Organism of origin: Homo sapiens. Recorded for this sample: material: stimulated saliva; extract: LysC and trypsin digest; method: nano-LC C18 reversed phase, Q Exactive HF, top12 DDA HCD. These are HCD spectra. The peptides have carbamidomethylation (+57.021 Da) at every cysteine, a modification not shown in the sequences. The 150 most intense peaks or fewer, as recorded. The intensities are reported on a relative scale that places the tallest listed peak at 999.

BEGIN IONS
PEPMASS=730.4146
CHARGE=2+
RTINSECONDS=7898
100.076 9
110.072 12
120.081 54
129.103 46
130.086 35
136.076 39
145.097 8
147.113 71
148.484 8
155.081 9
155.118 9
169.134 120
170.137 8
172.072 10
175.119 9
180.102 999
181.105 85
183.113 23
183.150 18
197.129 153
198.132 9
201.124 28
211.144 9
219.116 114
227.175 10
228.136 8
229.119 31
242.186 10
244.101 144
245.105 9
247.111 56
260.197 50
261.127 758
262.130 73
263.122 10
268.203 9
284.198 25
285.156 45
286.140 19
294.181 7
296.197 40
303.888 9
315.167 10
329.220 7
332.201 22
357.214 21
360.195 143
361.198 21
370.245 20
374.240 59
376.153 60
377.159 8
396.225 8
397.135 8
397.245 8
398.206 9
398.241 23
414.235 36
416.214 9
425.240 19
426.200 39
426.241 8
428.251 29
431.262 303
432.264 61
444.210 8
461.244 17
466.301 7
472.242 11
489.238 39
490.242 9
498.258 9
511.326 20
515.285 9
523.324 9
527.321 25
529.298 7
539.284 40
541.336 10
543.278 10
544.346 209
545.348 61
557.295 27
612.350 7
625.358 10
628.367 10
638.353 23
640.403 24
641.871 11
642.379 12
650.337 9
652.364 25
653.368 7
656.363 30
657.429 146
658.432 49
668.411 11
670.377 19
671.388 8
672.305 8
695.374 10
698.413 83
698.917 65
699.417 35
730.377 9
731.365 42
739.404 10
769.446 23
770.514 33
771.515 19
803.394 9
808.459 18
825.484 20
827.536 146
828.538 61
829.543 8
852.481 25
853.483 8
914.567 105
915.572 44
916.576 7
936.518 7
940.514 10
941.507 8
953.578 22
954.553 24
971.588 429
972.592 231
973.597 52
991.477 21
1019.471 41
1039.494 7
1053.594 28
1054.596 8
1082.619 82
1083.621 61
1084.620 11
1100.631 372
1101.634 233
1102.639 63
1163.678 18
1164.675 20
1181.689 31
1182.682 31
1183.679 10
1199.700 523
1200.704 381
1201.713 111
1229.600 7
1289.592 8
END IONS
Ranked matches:
  LM(+15.99)VEGSGLLLGNLK, probability 0.99
Elemental formula: C64H114N16O20S | Monoisotopic mass: 1458.8116 Da | Precursor error: +2.1 ppm | Explained intensity: 72% | Bond coverage: 12 of 13 | Residues the ladder does not order: L1-M2
Peak annotations: y1 (147.113), y2 (260.197), y3 (374.240), y4 (431.262), y5 (544.346), y6 (657.429), y7 (770.514), y8 (827.536), y9 (914.567), y10 (971.588), y11 (1100.631), y12 (1199.700), b2 (261.127), b3 (360.195), b4 (489.238), b8 (803.394), y1-H2O (129.103), y1-NH3 (130.086), y2-H2O (242.186), y3-NH3 (357.214), y4-NH3 (414.235), y5-NH3 (527.321), y6-NH3 (640.403), y10-H2O (953.578), y11-H2O (1082.619), y12-H2O (1181.689), y12-NH3 (1182.682), b2-CH4SO (197.129), b3-CH4SO (296.197), b4-CH4SO (425.240), b7-H2O (672.305), b8-CH4SO (739.404), b9-CH4SO (852.481), a3 (332.201), a4 (461.244), parent-CH4SO^2+ (698.413), int GN (172.072), int VE-CO (201.124), int M(+15.99)V-CO (219.116), int LL (227.175), int NL (228.136), int VE (229.119), int M(+15.99)V (247.111), int GLL (284.198), int LGN (285.156), int VEG (286.140), int GSGL (315.167), int M(+15.99)VE (376.153), int LLGN (398.241), b2-CH4SO M+1 (198.132), b2 M+1 (262.130), b3 M+1 (361.198), int M(+15.99)VE M+1 (377.159), b4-CH4SO M+1 (426.241), y4 M+1 (432.264), b4 M+1 (490.242), y5 M+1 (545.348), y6 M+1 (658.432), parent-CH4SO^2+ M+1 (698.917), parent-CH4SO^2+ M+2 (699.417), y7 M+1 (771.515), y8 M+1 (828.538), y8 M+2 (829.543), b9-CH4SO M+1 (853.483), y9 M+1 (915.572), y9 M+2 (916.576), y10 M+1 (972.592), y10 M+2 (973.597), y11-H2O M+1 (1083.621), y11-H2O M+2 (1084.620), y11 M+1 (1101.634), y11 M+2 (1102.639), y12-NH3 M+1 (1183.679), y12 M+1 (1200.704), y12 M+2 (1201.713)